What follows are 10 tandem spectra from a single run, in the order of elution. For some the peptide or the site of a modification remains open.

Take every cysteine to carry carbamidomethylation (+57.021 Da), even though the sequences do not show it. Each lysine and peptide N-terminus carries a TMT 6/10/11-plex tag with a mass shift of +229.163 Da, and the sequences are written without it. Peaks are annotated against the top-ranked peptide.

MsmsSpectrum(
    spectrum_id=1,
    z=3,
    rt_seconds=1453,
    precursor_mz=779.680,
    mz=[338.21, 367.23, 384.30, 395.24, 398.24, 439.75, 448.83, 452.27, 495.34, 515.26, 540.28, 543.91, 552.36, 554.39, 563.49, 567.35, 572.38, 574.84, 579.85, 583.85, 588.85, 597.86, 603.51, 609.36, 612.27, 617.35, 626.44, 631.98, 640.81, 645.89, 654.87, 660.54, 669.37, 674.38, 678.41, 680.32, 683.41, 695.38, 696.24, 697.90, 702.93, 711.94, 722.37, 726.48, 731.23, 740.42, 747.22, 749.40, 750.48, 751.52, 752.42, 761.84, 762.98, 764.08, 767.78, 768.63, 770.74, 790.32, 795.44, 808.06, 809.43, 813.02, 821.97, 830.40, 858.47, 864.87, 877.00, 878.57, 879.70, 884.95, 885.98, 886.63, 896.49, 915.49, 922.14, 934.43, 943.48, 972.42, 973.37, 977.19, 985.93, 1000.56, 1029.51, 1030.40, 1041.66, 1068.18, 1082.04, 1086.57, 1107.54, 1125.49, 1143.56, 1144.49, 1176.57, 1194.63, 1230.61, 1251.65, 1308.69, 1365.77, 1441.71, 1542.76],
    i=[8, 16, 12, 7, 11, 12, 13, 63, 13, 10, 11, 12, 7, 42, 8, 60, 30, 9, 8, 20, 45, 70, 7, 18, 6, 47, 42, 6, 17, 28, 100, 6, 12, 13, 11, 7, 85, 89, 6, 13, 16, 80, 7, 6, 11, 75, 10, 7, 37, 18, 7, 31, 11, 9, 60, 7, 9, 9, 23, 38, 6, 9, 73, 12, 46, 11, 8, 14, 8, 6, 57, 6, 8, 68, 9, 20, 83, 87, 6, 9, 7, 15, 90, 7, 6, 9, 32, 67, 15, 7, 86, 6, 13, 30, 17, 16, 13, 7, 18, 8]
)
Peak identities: 338.21 = y2 +YR, 395.24 = y3 +G, 452.27 = y4 +G, 567.35 = y5 +D, 695.38 = y6 +Q, 858.47 = y7 +Y, 915.49 = y8 +G, 972.42 = y9 +G, 1029.51 = y10 +G, 515.26 = y10^2+, 1086.57 = y11 +G, 543.91 = y11^2+, 1143.56 = y12 +G, 572.38 = y12^2+, 1230.61 = y13 +S, 1441.71 = y16 +D(-h2o)GG, 1542.76 = y17 +T, 864.87 = y18^2+ +W, 922.14 = y20^2+ +GG, 985.93 = y21^2+ +Q, 367.23 = b1 +H, 495.34 = b2 +Q, 552.36 = b3 +G, 609.36 = b4 +G, 795.44 = b5 +W, 398.24 = b5^2+, 896.49 = b6 +T, 448.83 = b6^2+, 1107.54 = b9 +D(-h2o)GG, 554.39 = b9^2+, 1194.63 = b10 +S, 597.86 = b10^2+, 1251.65 = b11 +G, 626.44 = b11^2+, 1308.69 = b12 +G, 654.87 = b12^2+, 1365.77 = b13 +G, 683.41 = b13^2+, 711.94 = b14^2+ +G, 740.42 = b15^2+ +G, 821.97 = b16^2+ +Y, 885.98 = b17^2+ +Q, 943.48 = b18^2+ +D, 1000.56 = b20^2+ +GG, 1082.04 = b21^2+ +Y, 1125.49 = y12-H2O, 563.49 = y12-H2O^2+, 878.57 = b6-H2O, 1176.57 = b10-H2O, 617.35 = b11-H2O^2+, 645.89 = b12-H2O^2+, 674.38 = b13-H2O^2+, 702.93 = b14-H2O^2+, 813.02 = b16-H2O^2+, 877.00 = b17-H2O^2+, 934.43 = b18-H2O^2+, 696.24 = y6 isotope, 879.70 = b6-H2O isotope, 973.37 = y9 isotope, 1030.40 = y10 isotope, 1144.49 = y12 isotope
Peptide call: HQGGWTD(-h2o)GGSGGGGGYQDGGYR 0.75; alternatively HQGGWT(-h2o)DGGSGGGGGYQDGGYR 0.10

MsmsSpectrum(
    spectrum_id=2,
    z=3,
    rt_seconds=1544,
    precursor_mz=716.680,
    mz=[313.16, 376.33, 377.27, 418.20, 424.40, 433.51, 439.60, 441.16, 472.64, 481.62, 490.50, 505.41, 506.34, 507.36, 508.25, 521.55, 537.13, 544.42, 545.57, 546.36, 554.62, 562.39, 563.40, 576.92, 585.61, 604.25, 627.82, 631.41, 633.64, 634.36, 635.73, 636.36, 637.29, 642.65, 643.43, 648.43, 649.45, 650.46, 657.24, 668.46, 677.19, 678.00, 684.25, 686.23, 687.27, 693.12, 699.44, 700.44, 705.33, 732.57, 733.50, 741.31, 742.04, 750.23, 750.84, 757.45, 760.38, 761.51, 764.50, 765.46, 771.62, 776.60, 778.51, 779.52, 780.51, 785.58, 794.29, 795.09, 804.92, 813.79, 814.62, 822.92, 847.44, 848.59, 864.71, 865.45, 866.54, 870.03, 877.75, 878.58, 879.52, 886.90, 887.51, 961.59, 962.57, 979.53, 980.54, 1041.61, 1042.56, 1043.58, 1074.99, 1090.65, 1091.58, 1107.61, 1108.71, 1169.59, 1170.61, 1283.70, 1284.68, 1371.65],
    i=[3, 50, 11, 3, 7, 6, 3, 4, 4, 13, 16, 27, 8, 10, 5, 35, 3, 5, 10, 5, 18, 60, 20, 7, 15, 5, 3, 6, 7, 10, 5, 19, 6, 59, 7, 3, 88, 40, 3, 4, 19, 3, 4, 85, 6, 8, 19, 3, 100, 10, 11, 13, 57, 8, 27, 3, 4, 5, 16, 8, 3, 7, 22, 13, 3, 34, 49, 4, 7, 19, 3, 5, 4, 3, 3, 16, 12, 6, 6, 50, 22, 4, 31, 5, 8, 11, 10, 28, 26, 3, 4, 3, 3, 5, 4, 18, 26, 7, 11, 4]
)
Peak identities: 376.33 = y1 +K, 505.41 = y2 +E, 562.39 = y3 +G, 649.45 = y4 +S, 778.51 = y5 +E, 865.45 = y6 +S, 979.53 = y7 +N, 490.50 = y7^2+, 1107.61 = y8 +Q, 554.62 = y8^2+, 693.12 = y10^2+ +NY, 636.36 = b3 +N(deam)YQ, 764.50 = b4 +Q, 878.58 = b5 +N, 1041.61 = b6 +Y, 521.55 = b6^2+, 1169.59 = b7 +Q, 585.61 = b7^2+, 1283.70 = b8 +N, 642.65 = b8^2+, 686.23 = b9^2+ +S, 794.29 = b11^2+ +ES, 544.42 = y3-H2O, 631.41 = y4-H2O, 761.51 = y5-NH3, 961.59 = y7-H2O, 962.57 = y7-NH3, 741.31 = b10-H2O^2+, 377.27 = y1 isotope, 506.34 = y2 isotope, 563.40 = y3 isotope, 637.29 = b3 isotope, 650.46 = y4 isotope, 765.46 = b4 isotope, 779.52 = y5 isotope, 879.52 = b5 isotope
Peptide call: N(deam)YQQNYQNSESGEK 0.65; alternatively NYQ(deam)QNYQNSESGEK 0.30

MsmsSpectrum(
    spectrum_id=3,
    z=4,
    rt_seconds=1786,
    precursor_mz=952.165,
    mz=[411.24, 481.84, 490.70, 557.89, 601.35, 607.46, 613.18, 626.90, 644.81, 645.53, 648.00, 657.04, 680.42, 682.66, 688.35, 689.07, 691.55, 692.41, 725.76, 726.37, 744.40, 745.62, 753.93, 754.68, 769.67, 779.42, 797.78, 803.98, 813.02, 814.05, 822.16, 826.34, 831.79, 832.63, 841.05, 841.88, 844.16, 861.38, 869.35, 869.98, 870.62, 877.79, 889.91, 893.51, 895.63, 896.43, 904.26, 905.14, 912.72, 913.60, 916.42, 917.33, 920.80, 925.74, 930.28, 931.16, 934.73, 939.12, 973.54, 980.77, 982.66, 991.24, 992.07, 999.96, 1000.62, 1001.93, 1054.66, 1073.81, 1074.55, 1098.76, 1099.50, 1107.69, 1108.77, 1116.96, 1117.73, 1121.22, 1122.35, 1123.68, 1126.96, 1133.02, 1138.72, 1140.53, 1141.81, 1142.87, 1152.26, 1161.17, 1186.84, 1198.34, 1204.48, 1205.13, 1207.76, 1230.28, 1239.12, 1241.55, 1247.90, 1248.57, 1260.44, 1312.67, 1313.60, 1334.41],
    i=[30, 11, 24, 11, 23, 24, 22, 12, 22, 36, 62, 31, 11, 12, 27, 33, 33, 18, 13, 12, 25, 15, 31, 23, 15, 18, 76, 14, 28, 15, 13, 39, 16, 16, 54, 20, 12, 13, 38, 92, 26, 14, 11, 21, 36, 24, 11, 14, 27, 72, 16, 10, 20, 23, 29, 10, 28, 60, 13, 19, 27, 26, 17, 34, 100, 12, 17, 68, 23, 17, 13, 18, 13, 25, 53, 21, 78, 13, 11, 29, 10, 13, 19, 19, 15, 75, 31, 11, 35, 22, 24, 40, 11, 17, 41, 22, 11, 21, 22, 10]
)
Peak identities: 607.46 = y4, 744.40 = y5 +H, 753.93 = y12^2+, 841.05 = y14^2+ +SS, 999.96 = y18^2+, 1073.81 = y19^2+ +F, 1116.96 = y20^2+ +S, 1204.48 = y22^2+ +SS, 1247.90 = y23^2+ +S, 411.24 = b1 +T(ph), 779.42 = b5, 893.51 = b6 +N, 1140.53 = b8 +SC, 1241.55 = b9 +T, 1312.67 = b10 +A, 726.37 = y5-H2O, 939.12 = b16-H2O^2+, 1313.60 = b10 isotope
Peptide call: T(ph)PPSSNSCTASSSSFSSSGSSMSSSQNQHGSSK 0.45; alternatively TPPS(ph)SNSCTASSSSFSSSGSSMSSSQNQHGSSK 0.30; alternatively TPPSS(ph)NSCTASSSSFSSSGSSMSSSQNQHGSSK 0.15; alternatively TPPSSNS(ph)CTASSSSFSSSGSSMSSSQNQHGSSK 0.05

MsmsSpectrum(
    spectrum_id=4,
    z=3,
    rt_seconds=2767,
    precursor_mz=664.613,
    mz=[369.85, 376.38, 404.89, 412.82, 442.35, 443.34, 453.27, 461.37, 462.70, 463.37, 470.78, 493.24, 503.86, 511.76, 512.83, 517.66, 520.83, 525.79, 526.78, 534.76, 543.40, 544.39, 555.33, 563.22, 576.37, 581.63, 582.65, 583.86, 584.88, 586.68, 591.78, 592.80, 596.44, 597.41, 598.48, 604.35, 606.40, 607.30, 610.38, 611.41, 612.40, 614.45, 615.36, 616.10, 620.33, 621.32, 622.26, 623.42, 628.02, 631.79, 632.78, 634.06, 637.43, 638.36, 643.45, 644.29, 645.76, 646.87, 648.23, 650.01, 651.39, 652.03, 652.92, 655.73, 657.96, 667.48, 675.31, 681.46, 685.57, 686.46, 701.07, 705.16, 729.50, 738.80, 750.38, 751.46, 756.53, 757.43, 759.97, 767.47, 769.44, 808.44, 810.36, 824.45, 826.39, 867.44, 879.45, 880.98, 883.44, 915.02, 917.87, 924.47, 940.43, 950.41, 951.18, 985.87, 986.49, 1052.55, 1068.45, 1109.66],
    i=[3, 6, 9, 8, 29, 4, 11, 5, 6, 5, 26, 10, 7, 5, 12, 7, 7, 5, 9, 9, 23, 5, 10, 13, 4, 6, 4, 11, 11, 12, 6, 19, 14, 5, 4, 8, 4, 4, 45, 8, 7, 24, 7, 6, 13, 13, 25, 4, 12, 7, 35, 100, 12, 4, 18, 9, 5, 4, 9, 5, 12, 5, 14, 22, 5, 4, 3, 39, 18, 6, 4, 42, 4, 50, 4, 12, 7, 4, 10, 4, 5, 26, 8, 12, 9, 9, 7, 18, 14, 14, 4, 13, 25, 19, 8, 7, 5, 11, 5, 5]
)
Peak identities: 769.44 = y6, 826.39 = y7 +G, 883.44 = y8 +G, 442.35 = y8^2+, 940.43 = y9 +G, 470.78 = y9^2+, 592.80 = y11^2+ +PF, 622.26 = b4, 1052.55 = b8, 526.78 = b8^2+, 1109.66 = b9 +G, 555.33 = b9^2+, 880.98 = b15^2+, 620.33 = y5-H2O, 604.35 = b4-H2O, 463.37 = a3, 583.86 = b10^2+ or y11-H2O^2+, 621.32 = y12^2+ or y5-NH3, 751.46 = b5 or y14^2+, 808.44 = b6 or y16^2+, 623.42 = b4 isotope
Peptide call: M(ox)GGMEGPFGGGMENM(diox)GR 0.45; alternatively MGGM(ox)EGPFGGGMENM(diox)GR 0.20; alternatively M(ox)GGMEGPFGGGM(diox)ENMGR 0.20

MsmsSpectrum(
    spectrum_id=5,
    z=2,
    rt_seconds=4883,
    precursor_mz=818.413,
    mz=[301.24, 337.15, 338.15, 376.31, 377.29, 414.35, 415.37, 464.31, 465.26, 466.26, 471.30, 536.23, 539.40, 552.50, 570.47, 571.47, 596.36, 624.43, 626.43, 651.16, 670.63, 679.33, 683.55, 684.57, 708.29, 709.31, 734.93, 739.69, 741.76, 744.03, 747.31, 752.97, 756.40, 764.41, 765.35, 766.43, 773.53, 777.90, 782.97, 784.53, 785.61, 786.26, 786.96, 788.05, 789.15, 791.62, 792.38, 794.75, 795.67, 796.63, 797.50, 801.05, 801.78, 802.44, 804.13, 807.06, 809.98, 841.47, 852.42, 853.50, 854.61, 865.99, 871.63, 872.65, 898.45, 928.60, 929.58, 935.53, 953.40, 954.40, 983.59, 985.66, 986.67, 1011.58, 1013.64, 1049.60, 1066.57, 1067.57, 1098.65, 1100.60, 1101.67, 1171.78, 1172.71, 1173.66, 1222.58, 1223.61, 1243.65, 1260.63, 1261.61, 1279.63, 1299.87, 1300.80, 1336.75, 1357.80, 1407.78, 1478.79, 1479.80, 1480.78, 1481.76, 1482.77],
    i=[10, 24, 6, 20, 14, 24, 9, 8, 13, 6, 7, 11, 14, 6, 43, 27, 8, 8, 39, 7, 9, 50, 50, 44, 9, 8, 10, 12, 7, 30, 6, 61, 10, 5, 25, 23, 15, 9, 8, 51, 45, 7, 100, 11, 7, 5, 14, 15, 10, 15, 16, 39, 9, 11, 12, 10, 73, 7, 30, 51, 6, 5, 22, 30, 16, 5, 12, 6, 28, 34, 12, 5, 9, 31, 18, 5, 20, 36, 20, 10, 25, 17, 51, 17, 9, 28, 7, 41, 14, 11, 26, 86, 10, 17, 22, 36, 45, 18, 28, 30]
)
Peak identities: 337.15 = y3 +GM(ox)N, 465.26 = y4 +Q, 536.23 = y5 +A, 651.16 = y6 +D, 708.29 = y7 +G, 765.35 = y8 +G, 852.42 = y9 +S, 953.40 = y10 +T, 1066.57 = y11 +L, 1222.58 = y13 +GV, 301.24 = b1 +A, 414.35 = b2 +I, 471.30 = b3 +G, 570.47 = b4 +V, 683.55 = b5 +L, 784.53 = b6 +T, 871.63 = b7 +S, 928.60 = b8 +G, 985.66 = b9 +G, 1100.60 = b10 +D, 1171.78 = b11 +A, 1299.87 = b12 +Q, 747.31 = y8-H2O, 935.53 = y10-H2O, 1049.60 = y11-NH3, 552.50 = b4-H2O, 415.37 = b2 isotope
Peptide call: AIGVLTSGGDAQGM(ox)N 0.99

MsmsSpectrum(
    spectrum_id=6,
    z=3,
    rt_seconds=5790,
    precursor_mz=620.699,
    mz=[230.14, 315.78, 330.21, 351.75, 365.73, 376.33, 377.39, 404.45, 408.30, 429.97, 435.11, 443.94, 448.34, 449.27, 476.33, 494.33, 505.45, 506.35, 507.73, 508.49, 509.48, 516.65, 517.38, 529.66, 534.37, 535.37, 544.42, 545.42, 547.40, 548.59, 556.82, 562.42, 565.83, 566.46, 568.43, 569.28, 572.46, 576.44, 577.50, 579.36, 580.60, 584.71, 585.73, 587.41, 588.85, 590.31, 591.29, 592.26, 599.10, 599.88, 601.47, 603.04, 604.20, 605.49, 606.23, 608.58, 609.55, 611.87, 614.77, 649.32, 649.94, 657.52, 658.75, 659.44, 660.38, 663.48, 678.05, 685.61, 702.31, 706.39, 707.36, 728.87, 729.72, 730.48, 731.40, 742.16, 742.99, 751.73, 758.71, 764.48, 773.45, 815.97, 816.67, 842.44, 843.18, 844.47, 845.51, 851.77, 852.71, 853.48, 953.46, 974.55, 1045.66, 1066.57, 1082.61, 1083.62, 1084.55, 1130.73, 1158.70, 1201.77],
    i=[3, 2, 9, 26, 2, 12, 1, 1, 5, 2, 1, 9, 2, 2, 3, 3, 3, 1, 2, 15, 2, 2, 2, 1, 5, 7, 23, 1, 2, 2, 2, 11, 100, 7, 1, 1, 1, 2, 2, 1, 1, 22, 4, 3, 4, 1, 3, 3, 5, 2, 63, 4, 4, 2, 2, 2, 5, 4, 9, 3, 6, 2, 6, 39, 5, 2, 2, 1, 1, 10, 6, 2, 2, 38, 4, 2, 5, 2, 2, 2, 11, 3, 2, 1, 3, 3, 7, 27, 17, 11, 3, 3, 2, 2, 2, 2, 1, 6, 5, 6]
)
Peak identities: 376.33 = y1 +K, 562.42 = y2 +W, 659.44 = y3 +P, 330.21 = y3^2+, 730.48 = y4 +A, 845.51 = y5 +D, 974.55 = y6 +E, 1045.66 = y7 +A, 1158.70 = y8 +L, 587.41 = b1 +K, 351.75 = b2^2+ +D, 408.30 = b3^2+ +L, 443.94 = b4^2+ +A, 508.49 = b5^2+ +E, 1130.73 = b6 +D, 565.83 = b6^2+, 1201.77 = b7 +A, 601.47 = b7^2+, 649.94 = b8^2+ +P, 742.99 = b9^2+ +W, 544.42 = y2-H2O, 614.77 = precursor-H2O^3+, 377.39 = y1 isotope, 545.42 = y2-H2O isotope, 660.38 = y3 isotope, 731.40 = y4 isotope
Peptide call: KDLAEDAPWK 0.99

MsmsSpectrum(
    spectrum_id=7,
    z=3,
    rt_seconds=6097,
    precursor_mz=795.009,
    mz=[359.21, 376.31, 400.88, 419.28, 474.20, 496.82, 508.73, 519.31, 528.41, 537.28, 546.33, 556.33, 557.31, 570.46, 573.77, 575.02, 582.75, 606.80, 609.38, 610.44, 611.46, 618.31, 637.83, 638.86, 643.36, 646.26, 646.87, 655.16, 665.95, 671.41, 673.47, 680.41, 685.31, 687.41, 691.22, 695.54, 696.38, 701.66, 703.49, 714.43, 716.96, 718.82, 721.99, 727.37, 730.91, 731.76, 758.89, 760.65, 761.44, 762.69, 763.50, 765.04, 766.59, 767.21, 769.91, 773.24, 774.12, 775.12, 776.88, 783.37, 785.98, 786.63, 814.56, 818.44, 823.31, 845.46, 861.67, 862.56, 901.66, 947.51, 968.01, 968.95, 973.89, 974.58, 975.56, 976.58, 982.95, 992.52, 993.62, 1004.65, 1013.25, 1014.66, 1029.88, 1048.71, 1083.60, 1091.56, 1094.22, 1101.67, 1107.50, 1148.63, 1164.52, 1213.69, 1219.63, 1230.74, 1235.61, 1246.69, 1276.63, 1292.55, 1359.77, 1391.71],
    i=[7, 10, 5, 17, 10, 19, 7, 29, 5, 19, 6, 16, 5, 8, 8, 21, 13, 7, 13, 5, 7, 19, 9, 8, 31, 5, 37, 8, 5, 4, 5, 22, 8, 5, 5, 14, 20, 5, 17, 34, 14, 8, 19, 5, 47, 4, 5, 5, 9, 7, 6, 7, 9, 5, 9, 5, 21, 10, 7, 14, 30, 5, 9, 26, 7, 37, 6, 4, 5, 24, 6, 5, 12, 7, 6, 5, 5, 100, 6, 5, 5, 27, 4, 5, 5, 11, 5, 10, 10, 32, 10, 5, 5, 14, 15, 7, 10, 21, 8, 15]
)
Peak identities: 419.28 = y3 +FD(-h2o)R, 556.33 = y4 +H, 643.36 = y5 +S, 714.43 = y6 +A, 845.46 = y7 +M, 992.52 = y8 +F, 496.82 = y8^2+, 1091.56 = y9 +V, 546.33 = y9^2+, 1148.63 = y10 +G, 575.02 = y10^2+, 1219.63 = y11 +A, 1276.63 = y12 +G, 718.82 = y13^2+ +C, 783.37 = y14^2+ +E, 359.21 = b1 +E, 519.31 = b2 +C, 703.49 = b4 +PS, 818.44 = b5 +D, 947.51 = b6 +E, 1107.50 = b7 +C, 1164.52 = b8 +G, 1235.61 = b9 +A, 618.31 = b9^2+, 1292.55 = b10 +G, 646.87 = b10^2+, 1391.71 = b11 +V, 769.91 = b12^2+ +F, 982.95 = b16^2+, 609.38 = b9-H2O^2+, 637.83 = b10-H2O^2+, 687.41 = b11-H2O^2+, 696.38 = b11^2+ or y6-H2O, 557.31 = y4 isotope, 993.62 = y8 isotope
Peptide call: ECPSDECGAGVFMASHFD(-h2o)R 0.80; alternatively ECPSDECGAGVFMAS(-h2o)HFDR 0.05

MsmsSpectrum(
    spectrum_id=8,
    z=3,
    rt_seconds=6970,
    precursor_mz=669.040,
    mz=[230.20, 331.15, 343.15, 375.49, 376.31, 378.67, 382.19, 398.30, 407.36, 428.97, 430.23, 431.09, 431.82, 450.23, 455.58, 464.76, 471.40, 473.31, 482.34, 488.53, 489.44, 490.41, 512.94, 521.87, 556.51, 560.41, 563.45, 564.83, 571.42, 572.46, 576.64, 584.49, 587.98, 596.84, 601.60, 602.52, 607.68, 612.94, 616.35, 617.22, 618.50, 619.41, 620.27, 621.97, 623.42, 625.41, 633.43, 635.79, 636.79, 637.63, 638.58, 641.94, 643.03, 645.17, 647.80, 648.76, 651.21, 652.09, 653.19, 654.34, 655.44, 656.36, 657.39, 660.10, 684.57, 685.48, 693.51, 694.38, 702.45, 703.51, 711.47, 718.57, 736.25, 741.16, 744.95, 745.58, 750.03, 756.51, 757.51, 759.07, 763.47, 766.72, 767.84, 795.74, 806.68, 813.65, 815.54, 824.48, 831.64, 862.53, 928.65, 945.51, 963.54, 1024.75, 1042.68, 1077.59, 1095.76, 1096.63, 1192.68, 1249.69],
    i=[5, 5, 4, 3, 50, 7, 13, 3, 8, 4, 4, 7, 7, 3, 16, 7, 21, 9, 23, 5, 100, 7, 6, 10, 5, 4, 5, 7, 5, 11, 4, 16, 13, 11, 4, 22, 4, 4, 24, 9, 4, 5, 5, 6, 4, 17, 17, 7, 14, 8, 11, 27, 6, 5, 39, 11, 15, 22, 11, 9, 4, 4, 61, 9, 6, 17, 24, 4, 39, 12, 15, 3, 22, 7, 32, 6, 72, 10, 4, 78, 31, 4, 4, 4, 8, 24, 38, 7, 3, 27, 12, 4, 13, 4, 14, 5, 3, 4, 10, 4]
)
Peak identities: 376.31 = y1 +K, 489.44 = y2 +L, 602.52 = y3 +I, 685.48 = y4 +T(-h2o), 756.51 = y5 +A, 813.65 = y6 +G, 407.36 = y6^2+, 928.65 = y7 +D, 1042.68 = y8 +N, 521.87 = y8^2+, 572.46 = y9^2+ +T, 621.97 = y10^2+ +V, 763.47 = b5, 862.53 = b6 +V, 963.54 = b7 +T, 482.34 = b7^2+, 1077.59 = b8 +N, 1192.68 = b9 +D, 596.84 = b9^2+, 1249.69 = b10 +G, 625.41 = b10^2+, 702.45 = b12^2+ +AT(-h2o), 759.07 = b13^2+ +I, 815.54 = b14^2+ +L, 471.40 = y2-H2O, 584.49 = y3-H2O, 398.30 = b2-H2O, 473.31 = b7-H2O^2+, 587.98 = b9-H2O^2+, 652.09 = b11-H2O^2+, 693.51 = b12-H2O^2+, 750.03 = b13-H2O^2+, 616.35 = b4 or b10-H2O^2+, 490.41 = y2 isotope, 757.51 = y5 isotope
Peptide call: DASLM(ox)VTNDGAT(-h2o)ILK 0.80

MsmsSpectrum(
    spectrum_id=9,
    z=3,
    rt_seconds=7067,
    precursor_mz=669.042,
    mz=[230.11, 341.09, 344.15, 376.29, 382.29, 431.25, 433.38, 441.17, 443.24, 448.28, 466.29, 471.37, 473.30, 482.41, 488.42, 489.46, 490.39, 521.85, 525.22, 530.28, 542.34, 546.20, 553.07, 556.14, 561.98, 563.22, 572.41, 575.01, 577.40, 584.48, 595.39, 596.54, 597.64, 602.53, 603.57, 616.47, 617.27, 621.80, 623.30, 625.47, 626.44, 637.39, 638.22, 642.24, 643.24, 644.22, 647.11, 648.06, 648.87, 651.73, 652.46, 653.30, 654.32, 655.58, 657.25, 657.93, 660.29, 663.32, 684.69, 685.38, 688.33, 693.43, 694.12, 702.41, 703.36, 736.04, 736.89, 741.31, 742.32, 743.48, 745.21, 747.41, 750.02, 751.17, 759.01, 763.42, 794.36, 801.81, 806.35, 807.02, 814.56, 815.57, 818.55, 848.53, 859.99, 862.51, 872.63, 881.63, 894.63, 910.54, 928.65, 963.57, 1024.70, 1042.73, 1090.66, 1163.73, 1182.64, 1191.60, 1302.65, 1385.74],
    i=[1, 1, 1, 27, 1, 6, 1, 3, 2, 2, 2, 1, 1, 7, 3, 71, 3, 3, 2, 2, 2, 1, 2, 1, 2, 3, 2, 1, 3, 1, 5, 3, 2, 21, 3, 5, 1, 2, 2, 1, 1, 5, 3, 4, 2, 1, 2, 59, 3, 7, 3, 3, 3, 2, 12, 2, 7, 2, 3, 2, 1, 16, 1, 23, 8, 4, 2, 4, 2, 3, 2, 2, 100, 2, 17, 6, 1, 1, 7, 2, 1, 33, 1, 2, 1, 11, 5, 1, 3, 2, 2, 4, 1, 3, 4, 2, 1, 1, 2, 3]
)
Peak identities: 376.29 = y1 +K, 489.46 = y2 +L, 602.53 = y3 +I, 928.65 = y7, 1042.73 = y8 +N, 521.85 = y8^2+, 572.41 = y9^2+ +T, 763.42 = b5, 862.51 = b6 +V, 963.57 = b7 +T, 482.41 = b7^2+, 702.41 = b12^2+, 759.01 = b13^2+ +I, 815.57 = b14^2+ +L, 530.28 = b8-H2O^2+, 1385.74 = b12-H2O, 693.43 = b12-H2O^2+, 750.02 = b13-H2O^2+, 490.39 = y2 isotope, 603.57 = y3 isotope
Peptide call: DASLM(ox)VTND(-h2o)GATILK 0.80

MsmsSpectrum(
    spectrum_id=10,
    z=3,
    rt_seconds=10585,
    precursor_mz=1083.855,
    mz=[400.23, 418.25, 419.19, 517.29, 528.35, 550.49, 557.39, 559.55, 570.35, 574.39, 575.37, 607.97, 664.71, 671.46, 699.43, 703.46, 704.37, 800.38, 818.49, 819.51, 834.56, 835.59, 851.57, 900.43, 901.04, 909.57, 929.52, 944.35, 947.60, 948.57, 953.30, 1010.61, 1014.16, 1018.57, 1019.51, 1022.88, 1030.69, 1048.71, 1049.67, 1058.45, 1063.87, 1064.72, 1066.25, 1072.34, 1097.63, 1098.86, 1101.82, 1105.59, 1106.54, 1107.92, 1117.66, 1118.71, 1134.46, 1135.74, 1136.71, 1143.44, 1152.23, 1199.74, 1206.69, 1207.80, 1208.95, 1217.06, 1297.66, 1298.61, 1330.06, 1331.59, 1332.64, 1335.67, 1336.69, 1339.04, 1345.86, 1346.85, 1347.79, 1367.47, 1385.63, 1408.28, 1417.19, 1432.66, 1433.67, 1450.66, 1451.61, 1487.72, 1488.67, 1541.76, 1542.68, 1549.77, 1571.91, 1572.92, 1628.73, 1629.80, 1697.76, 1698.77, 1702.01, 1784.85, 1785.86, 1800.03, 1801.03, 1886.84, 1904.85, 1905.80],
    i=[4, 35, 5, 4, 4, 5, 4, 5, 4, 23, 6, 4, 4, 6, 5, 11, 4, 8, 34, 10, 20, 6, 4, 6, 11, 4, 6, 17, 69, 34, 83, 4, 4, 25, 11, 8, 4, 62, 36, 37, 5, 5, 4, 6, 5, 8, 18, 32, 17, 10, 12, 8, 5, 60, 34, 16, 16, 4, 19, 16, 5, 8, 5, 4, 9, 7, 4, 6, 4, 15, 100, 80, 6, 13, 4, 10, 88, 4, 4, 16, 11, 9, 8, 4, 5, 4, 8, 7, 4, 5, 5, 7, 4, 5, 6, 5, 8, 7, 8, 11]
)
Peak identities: 418.25 = y3 +S(fo)QR, 517.29 = y4 +V, 574.39 = y5 +G, 703.46 = y6 +E, 818.49 = y7 +D, 1018.57 = y9 +AE, 1105.59 = y10 +S, 1206.69 = y11 +T, 1335.67 = y12 +E, 1450.66 = y13 +D, 1549.77 = y14 +V, 1904.85 = y17 +PEE, 953.30 = y17^2+, 1058.45 = y19^2+ +PL, 1101.82 = y20^2+ +S, 671.46 = b4, 834.56 = b5 +Y, 1048.71 = b7 +LT, 1135.74 = b8 +S, 1345.86 = b10 +PL, 1571.91 = b12 +PE, 1800.03 = b14 +EV, 1022.88 = b16^2+ +DE, 1217.06 = b20^2+, 1339.04 = b22^2+ +DE, 1367.47 = b23^2+ +G, 400.23 = y3-H2O, 800.38 = y7-H2O, 929.52 = y8-H2O, 1432.66 = y13-H2O, 1433.67 = y13-NH3, 1030.69 = b7-H2O, 1117.66 = b8-H2O, 1107.92 = b18-H2O^2+, 947.60 = b6 or y8, 1152.23 = y21^2+ or b19^2+, 419.19 = y3 isotope, 575.37 = y5 isotope, 704.37 = y6 isotope, 819.51 = y7 isotope, 835.59 = b5 isotope, 1019.51 = y9 isotope, 1049.67 = b7 isotope, 1106.54 = y10 isotope, 1136.71 = b8 isotope, 1207.80 = y11 isotope, 1336.69 = y12 isotope, 1346.85 = b10 isotope, 1451.61 = y13 isotope, 1572.92 = b12 isotope, 1905.80 = y17 isotope
Peptide call: VLDNYLTSPLPEEVDETSAEDEGVS(fo)QR 0.85

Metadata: Material from Homo sapiens was analysed. Conditions of this sample: run type: fraction series; strain: Jurkat; material: cells; health: T-cell acute lymphoblastic leukemia cell line; time: 4 hours; tmt channels: vehicle (DMSO) x3, ALV1 1 µM, ALV2 1 µM; fraction: 12. Proteolysis: trypsin. Instrument: Orbitrap Fusion Lumos; fragmentation: CID. Fragments were measured at unit resolution, so match them within 0.5 m/z.